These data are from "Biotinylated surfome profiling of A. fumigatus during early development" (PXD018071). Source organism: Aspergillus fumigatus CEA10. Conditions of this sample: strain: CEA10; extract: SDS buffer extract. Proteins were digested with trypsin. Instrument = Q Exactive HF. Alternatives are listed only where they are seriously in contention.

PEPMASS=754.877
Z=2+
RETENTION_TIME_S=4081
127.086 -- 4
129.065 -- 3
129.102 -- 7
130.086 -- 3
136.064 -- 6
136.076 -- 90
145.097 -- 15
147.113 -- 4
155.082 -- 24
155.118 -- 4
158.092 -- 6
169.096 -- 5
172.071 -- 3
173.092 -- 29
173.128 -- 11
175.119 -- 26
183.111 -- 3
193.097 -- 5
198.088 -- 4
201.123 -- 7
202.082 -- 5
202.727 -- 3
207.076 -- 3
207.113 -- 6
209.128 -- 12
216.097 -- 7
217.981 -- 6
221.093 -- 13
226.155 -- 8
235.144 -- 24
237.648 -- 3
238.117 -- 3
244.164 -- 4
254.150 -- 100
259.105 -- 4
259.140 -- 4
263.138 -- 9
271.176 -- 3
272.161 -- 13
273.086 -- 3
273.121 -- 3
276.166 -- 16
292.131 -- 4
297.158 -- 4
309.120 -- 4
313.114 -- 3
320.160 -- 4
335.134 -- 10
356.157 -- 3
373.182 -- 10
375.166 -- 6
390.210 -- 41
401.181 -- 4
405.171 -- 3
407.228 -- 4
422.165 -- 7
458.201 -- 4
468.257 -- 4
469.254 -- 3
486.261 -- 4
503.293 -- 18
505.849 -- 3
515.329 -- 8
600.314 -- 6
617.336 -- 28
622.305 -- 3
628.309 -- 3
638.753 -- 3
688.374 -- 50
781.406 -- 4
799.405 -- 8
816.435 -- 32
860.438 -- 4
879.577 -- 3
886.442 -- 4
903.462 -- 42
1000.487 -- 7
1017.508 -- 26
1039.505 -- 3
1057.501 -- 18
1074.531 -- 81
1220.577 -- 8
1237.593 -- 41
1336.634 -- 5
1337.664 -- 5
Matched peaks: 175.119 is y1 +R, 276.166 is y2 +T, 390.210 is y3 +N, 503.293 is y4 +I, 617.336 is y5 +N, 688.374 is y6 +A, 816.435 is y7 +Q, 903.462 is y8 +S, 1017.508 is y9 +N, 1074.531 is y10 +G, 1237.593 is y11 +Y, 173.092 is b2 +AT, 272.161 is b3 +V, 158.092 is y1-NH3, 259.140 is y2-NH3, 373.182 is y3-NH3, 600.314 is y5-NH3, 799.405 is y7-NH3, 886.442 is y8-NH3, 1000.487 is y9-NH3, 1057.501 is y10-NH3, 1220.577 is y11-NH3, 155.082 is b2-H2O, 254.150 is b3-H2O, 145.097 is a2, 244.164 is a3, 172.071 is int. GN, 173.128 is int. TV-CO, 183.111 is int. TV-H2O, 193.097 is int. YG-CO, 198.088 is int. SQ-H2O, 201.123 is int. TV, 202.082 is int. NS, 216.097 is int. SQ, 221.093 is int. YG, 235.144 is int. VY-CO, 259.105 is int. GNS, 263.138 is int. VY, 320.160 is int. VYG, 335.134 is int. YGN, 422.165 is int. YGNS, 136.076 is immonium Y
Call: ATVYGNSQANINTR
P(correct): 0.99
Modifications: none
Explained intensity: 83%
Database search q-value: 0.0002
From protein: Cyanovirin-N domain-containing protein (KXV57_002299, A0A9P8NBC2)
Residues: 84-97
Organism: Aspergillus fumigatus